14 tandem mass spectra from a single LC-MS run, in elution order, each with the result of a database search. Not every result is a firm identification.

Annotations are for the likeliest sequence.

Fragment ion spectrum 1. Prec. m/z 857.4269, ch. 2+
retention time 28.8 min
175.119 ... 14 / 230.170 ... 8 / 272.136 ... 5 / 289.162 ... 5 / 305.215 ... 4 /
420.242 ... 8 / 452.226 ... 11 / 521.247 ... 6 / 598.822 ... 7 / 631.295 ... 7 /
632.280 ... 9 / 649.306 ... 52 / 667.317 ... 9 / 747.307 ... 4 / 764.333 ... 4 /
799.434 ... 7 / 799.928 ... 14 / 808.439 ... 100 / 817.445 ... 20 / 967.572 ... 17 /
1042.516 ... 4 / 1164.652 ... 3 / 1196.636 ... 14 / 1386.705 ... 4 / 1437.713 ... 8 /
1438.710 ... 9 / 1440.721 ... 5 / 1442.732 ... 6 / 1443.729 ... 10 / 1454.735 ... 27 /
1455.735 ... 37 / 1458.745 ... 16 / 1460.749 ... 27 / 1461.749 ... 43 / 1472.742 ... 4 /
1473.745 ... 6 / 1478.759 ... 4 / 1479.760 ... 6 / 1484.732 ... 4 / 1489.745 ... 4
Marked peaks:
y1 +R: 175.119
y2 +N: 289.162
y3 +Y: 452.226
b1 +(tmtpro)-D: 420.242
b3 +K(tmtpro)D: 967.572
y2-17: 272.136
y4-98: 521.247
y5-98: 649.306
y6-98: 764.333
y7-98: 1196.636
y7-98^2: 598.822
b5-98: 1164.652
parent-98^2: 808.439
whole tag: 305.215
Proposed sequence: (tmtpro)-DK(tmtpro)DQS(ph)YNR (confident, 99%)

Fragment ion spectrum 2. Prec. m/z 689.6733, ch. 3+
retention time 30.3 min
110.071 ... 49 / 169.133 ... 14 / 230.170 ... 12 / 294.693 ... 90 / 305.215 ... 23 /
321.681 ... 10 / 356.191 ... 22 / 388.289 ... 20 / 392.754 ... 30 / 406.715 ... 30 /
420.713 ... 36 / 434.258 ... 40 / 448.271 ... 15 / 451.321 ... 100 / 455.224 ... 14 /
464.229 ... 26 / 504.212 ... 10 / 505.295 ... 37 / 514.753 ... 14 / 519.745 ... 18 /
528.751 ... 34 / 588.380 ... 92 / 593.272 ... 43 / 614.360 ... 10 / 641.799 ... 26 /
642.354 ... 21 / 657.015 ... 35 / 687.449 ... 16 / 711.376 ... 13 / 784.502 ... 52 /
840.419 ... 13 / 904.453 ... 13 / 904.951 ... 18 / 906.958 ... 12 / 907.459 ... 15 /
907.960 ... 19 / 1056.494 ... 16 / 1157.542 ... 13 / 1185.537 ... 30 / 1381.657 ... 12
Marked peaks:
y1 +K(tmtpro): 451.321
y2 +H: 588.380
y2^2: 294.693
y3 +V: 687.449
y4 +P: 784.502
y4^2: 392.754
b1 +(tmtpro)-E: 434.258
b2 +A: 505.295
b3 +H: 642.354
b3^2: 321.681
y5-18^2: 448.271
b4-98: 711.376
b4-98^2: 356.191
b5-98: 840.419
b5-98^2: 420.713
b6-98^2: 464.229
b6-18^2: 504.212
b7-98: 1056.494
b7-98^2: 528.751
b8-98: 1185.537
b8-98^2: 593.272
b9-98^2: 641.799
b10-98: 1381.657
a3: 614.360
parent-98^3: 657.015
immonium H: 110.071
whole tag: 305.215
Proposed sequence: (tmtpro)-EAHS(ph)ESEEPVHK(tmtpro) (fairly confident, 95%)

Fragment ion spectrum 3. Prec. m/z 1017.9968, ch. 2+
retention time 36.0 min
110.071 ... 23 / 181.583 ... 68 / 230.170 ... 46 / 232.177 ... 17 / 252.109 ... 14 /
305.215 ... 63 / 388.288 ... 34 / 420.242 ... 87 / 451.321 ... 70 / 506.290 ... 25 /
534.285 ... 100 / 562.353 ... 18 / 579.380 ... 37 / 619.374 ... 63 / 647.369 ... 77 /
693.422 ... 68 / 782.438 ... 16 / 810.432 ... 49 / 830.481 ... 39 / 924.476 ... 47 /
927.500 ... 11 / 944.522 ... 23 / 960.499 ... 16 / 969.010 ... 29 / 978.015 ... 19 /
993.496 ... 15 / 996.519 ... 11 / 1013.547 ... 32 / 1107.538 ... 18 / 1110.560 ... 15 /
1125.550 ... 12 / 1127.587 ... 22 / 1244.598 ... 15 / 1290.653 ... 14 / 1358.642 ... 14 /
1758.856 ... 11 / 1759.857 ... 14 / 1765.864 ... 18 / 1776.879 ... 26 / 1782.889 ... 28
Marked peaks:
y1 +K(tmtpro): 451.321
y2 +Q: 579.380
y3 +N: 693.422
y4 +H: 830.481
y5 +N: 944.522
b1 +(tmtpro)-D: 420.242
b2 +N: 534.285
b3 +I: 647.369
b4 +Y: 810.432
b5 +N: 924.476
y2-17: 562.353
y5-17: 927.500
y6-98: 1013.547
y7-98: 1127.587
y8-98: 1290.653
b6-98: 993.496
b7-98: 1107.538
b8-98: 1244.598
b9-98: 1358.642
a2: 506.290
a3: 619.374
a4: 782.438
parent-98^2: 969.010
int NH: 252.109
immonium H: 110.071
whole tag: 305.215
Proposed sequence: (tmtpro)-DNIYNS(ph)NHNQK(tmtpro) (confident, 99%)

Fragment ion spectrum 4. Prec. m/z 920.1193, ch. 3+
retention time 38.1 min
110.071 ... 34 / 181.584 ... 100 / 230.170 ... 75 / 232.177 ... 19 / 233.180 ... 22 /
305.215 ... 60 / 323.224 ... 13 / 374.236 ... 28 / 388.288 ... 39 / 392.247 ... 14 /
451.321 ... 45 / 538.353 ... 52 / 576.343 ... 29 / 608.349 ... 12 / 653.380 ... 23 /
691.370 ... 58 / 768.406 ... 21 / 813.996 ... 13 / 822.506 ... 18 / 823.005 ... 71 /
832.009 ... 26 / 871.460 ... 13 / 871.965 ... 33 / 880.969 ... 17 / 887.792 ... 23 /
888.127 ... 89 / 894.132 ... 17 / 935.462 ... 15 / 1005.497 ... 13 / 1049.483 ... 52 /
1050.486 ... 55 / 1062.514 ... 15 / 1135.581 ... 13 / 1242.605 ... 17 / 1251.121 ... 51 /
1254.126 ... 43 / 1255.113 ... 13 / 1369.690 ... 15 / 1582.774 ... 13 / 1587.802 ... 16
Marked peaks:
y1 +K(tmtpro): 451.321
y2 +S: 538.353
y3 +D: 653.380
y4 +D: 768.406
b2 +(tmtpro)-RD: 576.343
b3 +D: 691.370
b6 +NED: 1049.483
whole tag: 305.215
b6 isotope: 1050.486
Proposed sequence: (tmtpro)-RDDNEDNK(tmtpro)S(ph)EVDDSK(tmtpro) (confident, 99%)

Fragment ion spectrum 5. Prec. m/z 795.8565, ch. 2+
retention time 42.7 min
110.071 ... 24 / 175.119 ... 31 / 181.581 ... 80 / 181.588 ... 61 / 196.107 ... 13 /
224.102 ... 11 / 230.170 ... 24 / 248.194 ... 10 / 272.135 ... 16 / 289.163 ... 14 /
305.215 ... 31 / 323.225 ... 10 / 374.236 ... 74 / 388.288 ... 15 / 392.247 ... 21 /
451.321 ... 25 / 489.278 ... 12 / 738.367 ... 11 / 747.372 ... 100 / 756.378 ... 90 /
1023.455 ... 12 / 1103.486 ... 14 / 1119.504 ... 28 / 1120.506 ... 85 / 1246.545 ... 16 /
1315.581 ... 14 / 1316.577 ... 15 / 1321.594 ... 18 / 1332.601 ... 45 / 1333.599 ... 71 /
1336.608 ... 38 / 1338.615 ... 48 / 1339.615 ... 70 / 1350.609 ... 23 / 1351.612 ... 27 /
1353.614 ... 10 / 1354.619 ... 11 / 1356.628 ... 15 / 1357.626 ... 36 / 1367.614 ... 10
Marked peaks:
y1 +R: 175.119
y2 +N: 289.163
y4 +SI: 489.278
y9: 1119.504
y2-17: 272.135
whole tag: 305.215
Proposed sequence: (tmtpro)-S(ph)PC(cam)C(cam)NVSINR (fairly confident, 90%)

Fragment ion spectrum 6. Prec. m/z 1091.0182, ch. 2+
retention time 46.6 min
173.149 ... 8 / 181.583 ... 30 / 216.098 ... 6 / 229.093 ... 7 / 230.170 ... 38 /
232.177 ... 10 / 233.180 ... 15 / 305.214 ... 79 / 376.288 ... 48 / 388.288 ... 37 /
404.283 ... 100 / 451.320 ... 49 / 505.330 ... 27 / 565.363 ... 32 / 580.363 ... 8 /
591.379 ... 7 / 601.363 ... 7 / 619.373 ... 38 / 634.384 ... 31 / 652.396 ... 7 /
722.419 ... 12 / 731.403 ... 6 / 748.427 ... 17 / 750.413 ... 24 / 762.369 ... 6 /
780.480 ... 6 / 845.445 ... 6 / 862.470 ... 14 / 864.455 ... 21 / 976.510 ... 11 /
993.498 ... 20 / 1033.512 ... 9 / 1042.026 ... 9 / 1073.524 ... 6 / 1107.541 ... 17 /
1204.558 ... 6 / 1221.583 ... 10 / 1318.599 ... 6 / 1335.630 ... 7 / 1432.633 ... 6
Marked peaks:
y1 +K(tmtpro): 451.320
y2 +N: 565.363
b1 +(tmtpro)-V: 404.283
b2 +T: 505.330
b3 +N: 619.373
b4 +M: 750.413
b5 +N: 864.455
b6 +E: 993.498
b7 +N: 1107.541
b8 +N: 1221.583
b9 +N: 1335.630
y3-98: 634.384
y4-98: 748.427
y5-98: 862.470
y6-98: 976.510
b3-18: 601.363
b8-17: 1204.558
b9-17: 1318.599
b10-17: 1432.633
a1: 376.288
a3: 591.379
a4: 722.419
parent-98^2: 1042.026
int TN: 216.098
int NN: 229.093
whole tag: 305.214
Proposed sequence: (tmtpro)-VTNMNENNNNS(ph)NK(tmtpro) (confident, 99%)

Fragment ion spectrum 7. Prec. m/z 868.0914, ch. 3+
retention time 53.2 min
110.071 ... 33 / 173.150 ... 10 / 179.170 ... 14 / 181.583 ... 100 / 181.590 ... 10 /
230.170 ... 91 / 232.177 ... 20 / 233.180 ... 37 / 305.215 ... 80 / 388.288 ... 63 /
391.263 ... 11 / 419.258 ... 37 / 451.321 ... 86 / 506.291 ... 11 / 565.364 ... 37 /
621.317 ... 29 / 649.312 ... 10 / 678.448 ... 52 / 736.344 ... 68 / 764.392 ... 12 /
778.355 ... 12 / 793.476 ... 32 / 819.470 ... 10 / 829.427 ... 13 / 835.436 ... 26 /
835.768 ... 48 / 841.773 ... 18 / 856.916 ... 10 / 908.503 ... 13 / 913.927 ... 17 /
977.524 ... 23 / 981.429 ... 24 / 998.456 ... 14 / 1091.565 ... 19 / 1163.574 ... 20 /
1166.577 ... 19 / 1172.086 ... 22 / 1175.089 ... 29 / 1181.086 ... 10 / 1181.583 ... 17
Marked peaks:
y1 +K(tmtpro): 451.321
y2 +N: 565.364
y3 +L: 678.448
y4 +D: 793.476
y5 +D: 908.503
b1 +(tmtpro)-N: 419.258
b2 +S: 506.291
b3 +D: 621.317
b4 +D: 736.344
b6 +MN: 981.429
b8^2 +K(tmtpro)N: 764.392
y6-98: 977.524
y7-98: 1091.565
b11-98^2: 913.927
a1: 391.263
parent-98^3: 835.436
whole tag: 305.215
parent-98^3 isotope: 835.768
Proposed sequence: (tmtpro)-NSDDMNK(tmtpro)NS(ph)DDLNK(tmtpro) (confident, 99%)

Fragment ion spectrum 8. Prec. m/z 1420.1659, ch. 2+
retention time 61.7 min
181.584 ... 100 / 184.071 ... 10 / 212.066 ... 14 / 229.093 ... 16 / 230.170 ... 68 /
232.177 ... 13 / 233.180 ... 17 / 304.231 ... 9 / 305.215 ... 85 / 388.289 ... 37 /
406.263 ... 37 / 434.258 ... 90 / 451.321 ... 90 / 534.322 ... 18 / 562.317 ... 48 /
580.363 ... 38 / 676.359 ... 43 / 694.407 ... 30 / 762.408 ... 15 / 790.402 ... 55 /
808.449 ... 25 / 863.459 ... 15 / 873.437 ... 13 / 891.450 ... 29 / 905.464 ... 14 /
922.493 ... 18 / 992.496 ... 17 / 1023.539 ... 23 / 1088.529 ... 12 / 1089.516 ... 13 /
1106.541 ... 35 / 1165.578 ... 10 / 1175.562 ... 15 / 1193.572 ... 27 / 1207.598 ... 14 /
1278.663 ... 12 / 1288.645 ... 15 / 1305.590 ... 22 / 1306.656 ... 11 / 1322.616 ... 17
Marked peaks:
y1 +K(tmtpro): 451.321
y2 +E: 580.363
y3 +N: 694.407
y4 +N: 808.449
y5 +N: 922.493
y6 +T: 1023.539
b1 +(tmtpro)-E: 434.258
b2 +Q: 562.317
b3 +N: 676.359
b4 +N: 790.402
b5 +T: 891.450
b6 +T: 992.496
b7 +N: 1106.541
b8 +S: 1193.572
b9 +L: 1306.656
y5-17: 905.464
y8-98: 1207.598
y9-98: 1322.616
b5-18: 873.437
b7-18: 1088.529
b7-17: 1089.516
b8-18: 1175.562
b9-18: 1288.645
a1: 406.263
a2: 534.322
a4: 762.408
a5: 863.459
a8: 1165.578
a9: 1278.663
int NN: 229.093
whole tag: 305.215
Proposed sequence: (tmtpro)-EQNNTTNSLIDS(ph)DTNNNEK(tmtpro) (confident, 98%)

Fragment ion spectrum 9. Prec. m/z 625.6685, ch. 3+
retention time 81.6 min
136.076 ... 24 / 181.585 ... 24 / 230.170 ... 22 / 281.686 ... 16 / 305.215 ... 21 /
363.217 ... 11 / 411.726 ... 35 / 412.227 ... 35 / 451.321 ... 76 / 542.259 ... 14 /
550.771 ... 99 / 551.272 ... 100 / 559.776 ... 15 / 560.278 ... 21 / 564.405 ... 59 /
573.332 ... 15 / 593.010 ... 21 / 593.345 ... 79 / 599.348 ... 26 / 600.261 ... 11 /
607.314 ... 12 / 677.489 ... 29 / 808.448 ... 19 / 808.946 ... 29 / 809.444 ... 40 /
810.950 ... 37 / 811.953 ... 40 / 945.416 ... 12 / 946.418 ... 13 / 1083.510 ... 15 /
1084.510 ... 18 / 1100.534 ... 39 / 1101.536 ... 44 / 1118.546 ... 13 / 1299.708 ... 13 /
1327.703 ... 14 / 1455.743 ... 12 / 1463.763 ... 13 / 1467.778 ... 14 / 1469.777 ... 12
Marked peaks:
y1 +K(tmtpro): 451.321
y2 +L: 564.405
y3 +I: 677.489
b2-17: 573.332
b4-98^2: 411.726
b6-98: 1100.534
b6-98^2: 550.771
b7-98^2: 607.314
parent-98^3: 593.010
immonium Y: 136.076
whole tag: 305.215
b4-98^2 isotope: 412.227
b6-98^2 isotope: 551.272
b6-98 isotope: 1101.536
Proposed sequence: (tmtpro)-REYS(ph)YDILK(tmtpro) (confident, 99%)

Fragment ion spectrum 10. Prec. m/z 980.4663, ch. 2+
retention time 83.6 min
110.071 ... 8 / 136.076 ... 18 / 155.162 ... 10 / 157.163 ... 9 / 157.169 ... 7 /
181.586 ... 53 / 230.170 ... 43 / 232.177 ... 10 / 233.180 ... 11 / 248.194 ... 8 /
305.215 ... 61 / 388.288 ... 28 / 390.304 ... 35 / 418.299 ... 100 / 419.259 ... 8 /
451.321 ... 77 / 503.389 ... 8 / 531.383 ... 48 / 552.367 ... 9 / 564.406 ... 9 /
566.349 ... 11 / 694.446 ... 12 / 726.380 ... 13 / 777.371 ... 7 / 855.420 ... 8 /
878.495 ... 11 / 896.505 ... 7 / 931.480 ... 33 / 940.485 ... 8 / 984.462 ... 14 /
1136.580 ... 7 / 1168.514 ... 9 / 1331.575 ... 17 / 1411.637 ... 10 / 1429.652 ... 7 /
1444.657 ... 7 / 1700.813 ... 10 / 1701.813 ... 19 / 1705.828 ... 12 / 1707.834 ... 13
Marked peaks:
y1 +K(tmtpro): 451.321
y2 +D: 566.349
y3 +C(cam): 726.380
y4 +E: 855.420
y5 +E: 984.462
b1 +(tmtpro)-L: 418.299
b2 +I: 531.383
b3 +Y: 694.446
y7-98: 1168.514
y8-98: 1331.575
y9-98: 1444.657
b5-98: 878.495
b7-98: 1136.580
b9-98: 1411.637
a1: 390.304
a2: 503.389
parent-98^2: 931.480
immonium Y: 136.076
whole tag: 305.215
Proposed sequence: (tmtpro)-LIYS(ph)DEEC(cam)DK(tmtpro) (confident, 99%)

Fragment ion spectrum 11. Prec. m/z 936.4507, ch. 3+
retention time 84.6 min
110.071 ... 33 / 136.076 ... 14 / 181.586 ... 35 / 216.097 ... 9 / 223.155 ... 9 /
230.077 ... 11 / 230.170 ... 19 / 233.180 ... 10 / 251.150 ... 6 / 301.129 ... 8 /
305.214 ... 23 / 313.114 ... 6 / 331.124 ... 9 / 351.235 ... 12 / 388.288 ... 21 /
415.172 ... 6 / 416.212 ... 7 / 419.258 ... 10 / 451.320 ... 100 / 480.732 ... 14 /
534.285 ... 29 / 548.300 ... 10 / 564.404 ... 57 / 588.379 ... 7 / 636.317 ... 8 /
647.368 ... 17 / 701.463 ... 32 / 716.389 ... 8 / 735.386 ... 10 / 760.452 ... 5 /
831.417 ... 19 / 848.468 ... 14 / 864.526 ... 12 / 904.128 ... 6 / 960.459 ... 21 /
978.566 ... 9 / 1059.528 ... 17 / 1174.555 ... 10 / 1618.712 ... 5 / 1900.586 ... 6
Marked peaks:
y1 +K(tmtpro): 451.320
y2 +I: 564.404
y3 +H: 701.463
y3^2: 351.235
y4 +Y: 864.526
y5 +N: 978.566
b1 +(tmtpro)-N: 419.258
b2 +D: 534.285
b3 +L: 647.368
b4-98: 716.389
b5-98: 831.417
b6-98: 960.459
b7-98: 1059.528
b8-98: 1174.555
b12-98: 1618.712
int NT: 216.097
int HI-28: 223.155
int DN: 230.077
int HI: 251.150
int YH: 301.129
int DNT-18: 313.114
int DNT: 331.124
int NYH: 415.172
immonium H: 110.071
immonium Y: 136.076
whole tag: 305.214
Proposed sequence: (tmtpro)-NDLS(ph)DEVDNTNDINYHIK(tmtpro) (confident, 99%)

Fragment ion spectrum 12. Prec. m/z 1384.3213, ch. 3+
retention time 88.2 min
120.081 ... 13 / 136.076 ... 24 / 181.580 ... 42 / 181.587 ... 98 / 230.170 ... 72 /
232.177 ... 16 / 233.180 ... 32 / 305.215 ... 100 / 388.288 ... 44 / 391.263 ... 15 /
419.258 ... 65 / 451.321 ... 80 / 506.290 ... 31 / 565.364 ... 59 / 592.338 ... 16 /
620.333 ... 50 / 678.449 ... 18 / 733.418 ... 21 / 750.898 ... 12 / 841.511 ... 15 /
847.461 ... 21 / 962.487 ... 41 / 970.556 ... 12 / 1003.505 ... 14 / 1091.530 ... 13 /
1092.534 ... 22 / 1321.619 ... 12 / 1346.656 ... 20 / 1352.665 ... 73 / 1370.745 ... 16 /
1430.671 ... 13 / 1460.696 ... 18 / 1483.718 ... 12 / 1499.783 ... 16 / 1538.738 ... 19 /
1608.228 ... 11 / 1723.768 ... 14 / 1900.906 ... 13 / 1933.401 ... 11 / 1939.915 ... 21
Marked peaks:
y1 +K(tmtpro): 451.321
y2 +N: 565.364
y3 +I: 678.449
y4 +Y: 841.511
y5 +E: 970.556
b1 +(tmtpro)-N: 419.258
b2 +S: 506.290
b3 +N: 620.333
b4 +I: 733.418
b5 +N: 847.461
b6 +D: 962.487
b7 +E: 1091.530
a1: 391.263
a3: 592.338
immonium F: 120.081
immonium Y: 136.076
whole tag: 305.215
Proposed sequence: (tmtpro)-NSNINDEFS(ph)ETQLRDNVYEERENEYINK(tmtpro) (tentative, 60%) / (tmtpro)-NSNINDEFSET(ph)QLRDNVYEERENEYINK(tmtpro) (doubtful, 25%)
The peaks do not settle the modification site.

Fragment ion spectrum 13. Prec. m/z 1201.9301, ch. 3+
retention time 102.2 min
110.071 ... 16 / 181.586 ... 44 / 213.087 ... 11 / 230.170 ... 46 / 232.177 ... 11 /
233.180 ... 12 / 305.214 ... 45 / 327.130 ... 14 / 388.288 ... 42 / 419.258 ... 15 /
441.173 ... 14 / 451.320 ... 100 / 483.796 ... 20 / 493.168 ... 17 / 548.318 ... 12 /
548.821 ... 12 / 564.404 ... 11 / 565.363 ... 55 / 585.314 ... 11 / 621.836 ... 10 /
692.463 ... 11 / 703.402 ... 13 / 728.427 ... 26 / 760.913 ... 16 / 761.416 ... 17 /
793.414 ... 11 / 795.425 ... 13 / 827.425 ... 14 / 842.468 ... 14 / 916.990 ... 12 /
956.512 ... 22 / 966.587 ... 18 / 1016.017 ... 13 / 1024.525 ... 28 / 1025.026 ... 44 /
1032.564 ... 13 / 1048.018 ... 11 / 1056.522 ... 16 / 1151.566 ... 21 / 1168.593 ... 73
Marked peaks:
y1 +K(tmtpro): 451.320
y2 +N: 565.363
y3 +Y: 728.427
y4 +N: 842.468
y5 +N: 956.512
y7 +PD: 1168.593
b1 +(tmtpro)-N: 419.258
b3 +K(tmtpro)D: 966.587
b3^2: 483.796
b4^2 +E: 548.318
b5^2 +M(ox): 621.836
y7-17: 1151.566
b9-98^2: 827.425
b13-98^2: 1056.522
int PD: 213.087
int PDN: 327.130
int PDNN: 441.173
whole tag: 305.214
b4^2 isotope: 548.821
Proposed sequence: (tmtpro)-NK(tmtpro)DEM(ox)LNDS(ph)LETDIIPDNNYNK(tmtpro) (fairly confident, 95%)

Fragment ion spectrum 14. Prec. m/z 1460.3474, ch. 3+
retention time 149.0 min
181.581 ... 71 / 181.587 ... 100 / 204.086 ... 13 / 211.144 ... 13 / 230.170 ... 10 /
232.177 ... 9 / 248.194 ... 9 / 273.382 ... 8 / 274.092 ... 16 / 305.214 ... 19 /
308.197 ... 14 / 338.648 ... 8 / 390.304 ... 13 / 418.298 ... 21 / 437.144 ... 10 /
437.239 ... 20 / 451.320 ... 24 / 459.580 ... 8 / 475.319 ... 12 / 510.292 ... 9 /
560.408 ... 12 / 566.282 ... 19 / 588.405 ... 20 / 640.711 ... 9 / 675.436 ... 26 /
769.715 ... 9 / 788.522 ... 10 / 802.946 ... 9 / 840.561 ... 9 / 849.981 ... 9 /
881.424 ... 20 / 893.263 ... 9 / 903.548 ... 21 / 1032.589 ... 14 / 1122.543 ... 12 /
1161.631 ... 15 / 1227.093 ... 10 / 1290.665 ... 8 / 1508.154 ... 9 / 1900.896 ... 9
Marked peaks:
b1 +(tmtpro)-L: 418.298
b2 +G: 475.319
b3 +L: 588.405
b4 +S: 675.436
b5 +I: 788.522
b6 +D: 903.548
b7 +E: 1032.589
b8 +E: 1161.631
b9 +E: 1290.665
a1: 390.304
a3: 560.408
int LPP: 308.197
int PPLE: 437.239
int PPLEE: 566.282
whole tag: 305.214
Proposed sequence: (tmtpro)-LGLSIDEEENNDIDLPPLEETVDATDS(ph)K(tmtpro)M(ox)EEVD (tentative, 50%) / (tmtpro)-LGLSIDEEENNDIDLPPLEETVDAT(ph)DSK(tmtpro)M(ox)EEVD (doubtful, 25%) / (tmtpro)-LGLSIDEEENNDIDLPPLEET(ph)VDATDSK(tmtpro)M(ox)EEVD (doubtful, 15%)
The peaks do not settle the modification site.

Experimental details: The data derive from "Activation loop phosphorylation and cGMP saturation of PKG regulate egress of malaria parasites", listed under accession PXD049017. Species sampled: Plasmodium falciparum 3D7. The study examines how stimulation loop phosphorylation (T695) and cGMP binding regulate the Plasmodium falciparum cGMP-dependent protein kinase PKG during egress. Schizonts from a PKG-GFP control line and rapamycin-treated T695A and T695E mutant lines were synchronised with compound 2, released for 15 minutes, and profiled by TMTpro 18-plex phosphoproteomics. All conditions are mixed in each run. Sample details: strain: 3D7; material: schizonts; treatment: compound 2 for 2 h then washout for 15 min; extract: phosphopeptides (SMOAC TiO2 and Fe-NTA), high pH reversed-phase fraction; tmt mix: PKG-GFP control, pkg T695A and pkg T695E lines (rapamycin treated), 3 biological x 2 technical replicates; fraction: 4. Enzyme: trypsin. Recorded with HCD fragmentation (instrument: Orbitrap Eclipse).